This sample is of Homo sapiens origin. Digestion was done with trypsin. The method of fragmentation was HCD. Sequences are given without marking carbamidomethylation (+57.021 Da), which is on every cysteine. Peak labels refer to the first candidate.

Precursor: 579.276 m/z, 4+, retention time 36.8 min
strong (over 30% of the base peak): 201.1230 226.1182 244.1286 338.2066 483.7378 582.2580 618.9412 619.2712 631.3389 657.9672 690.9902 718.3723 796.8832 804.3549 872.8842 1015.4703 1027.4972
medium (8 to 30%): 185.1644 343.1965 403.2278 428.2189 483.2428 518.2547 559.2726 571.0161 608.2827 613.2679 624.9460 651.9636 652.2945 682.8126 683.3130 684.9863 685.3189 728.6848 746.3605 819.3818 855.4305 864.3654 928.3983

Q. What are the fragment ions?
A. 201.1230 = int SL, 226.1182 = b2-18, 244.1286 = b2, 343.1965 = b3, 403.2278 = y3, 428.2189 = y7^2, 483.2428 = y8-18^2, 483.7378 = y8-17^2, 518.2547 = y4, 582.2580 = y14^3, 624.9460 = y15^3, 631.3389 = y5, 657.9672 = y16^3, 682.8126 = y11^2, 683.3130 = y11^2 M+1, 690.9902 = y17^3, 718.3723 = y6, 728.6848 = y18^3, 804.3549 = y13^2, 855.4305 = y7, 864.3654 = y14-17^2, 872.8842 = y14^2, 928.3983 = y15-17^2

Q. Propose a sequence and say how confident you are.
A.
  [Carbamyl]-SLVVQHNEHEDQHSLDLDR (99%)